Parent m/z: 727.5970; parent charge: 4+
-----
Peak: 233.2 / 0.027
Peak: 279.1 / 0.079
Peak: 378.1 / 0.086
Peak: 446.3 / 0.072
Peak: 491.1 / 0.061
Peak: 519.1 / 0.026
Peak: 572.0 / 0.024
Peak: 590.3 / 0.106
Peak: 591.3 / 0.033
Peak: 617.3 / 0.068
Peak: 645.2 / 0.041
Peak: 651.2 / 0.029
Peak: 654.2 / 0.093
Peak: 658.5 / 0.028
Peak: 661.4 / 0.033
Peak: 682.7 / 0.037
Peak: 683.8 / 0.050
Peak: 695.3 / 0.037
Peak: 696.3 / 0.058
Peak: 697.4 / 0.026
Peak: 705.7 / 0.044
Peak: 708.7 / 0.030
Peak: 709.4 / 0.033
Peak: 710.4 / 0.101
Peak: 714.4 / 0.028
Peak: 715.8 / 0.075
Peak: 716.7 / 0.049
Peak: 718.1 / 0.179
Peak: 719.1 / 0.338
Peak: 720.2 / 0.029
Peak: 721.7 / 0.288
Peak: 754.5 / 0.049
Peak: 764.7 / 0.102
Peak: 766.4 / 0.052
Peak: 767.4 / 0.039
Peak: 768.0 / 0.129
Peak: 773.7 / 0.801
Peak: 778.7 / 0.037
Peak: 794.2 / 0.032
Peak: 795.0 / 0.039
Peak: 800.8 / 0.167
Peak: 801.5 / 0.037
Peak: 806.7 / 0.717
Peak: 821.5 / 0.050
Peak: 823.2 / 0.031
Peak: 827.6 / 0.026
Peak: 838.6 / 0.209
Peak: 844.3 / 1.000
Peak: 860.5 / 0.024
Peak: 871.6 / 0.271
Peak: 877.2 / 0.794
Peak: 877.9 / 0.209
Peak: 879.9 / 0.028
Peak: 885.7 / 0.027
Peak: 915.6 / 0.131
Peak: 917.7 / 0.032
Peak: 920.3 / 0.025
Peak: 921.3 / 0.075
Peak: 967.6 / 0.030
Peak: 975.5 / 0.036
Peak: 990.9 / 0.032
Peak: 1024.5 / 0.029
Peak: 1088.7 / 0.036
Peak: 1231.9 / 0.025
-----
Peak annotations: 446.3: y4; 617.3: y6 +GN; 860.5: y8 +EN; 975.5: y9 +D; 773.7: y21^3+; 806.7: y22^3+ +V; 877.2: y24^3+ +VL; 279.1: b2 +YD; 378.1: b3 +V; 491.1: b4 +L; 590.3: b5 +V; 1024.5: b18^2+; 764.7: b20^3+ +EN; 710.4: y19-H2O^3+; 800.8: y22-H2O^3+ or y22-NH3^3+; 591.3: b5 iso1
Peptide call: YDVLVGNAHVTDKEYEVDENGNPTTK (prob. 99%)
Modified residues: none
Monoisotopic mass: 2906.3570 Da
Precursor error: +0.6 ppm
Matched intensity: 43%
Source protein: Listeria/Bacterioides repeat-containing protein (SAMN02745229_03511, A0A1M6DFM6)
Protein positions: 1391-1416
Observed mass: 2906.359 Da

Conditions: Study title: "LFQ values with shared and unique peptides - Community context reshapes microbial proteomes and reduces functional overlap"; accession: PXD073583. The sample: medium: YCFA medium. The protease here was trypsin. Fragmentation = CID. Expect fragment mass errors of up to 0.5 m/z.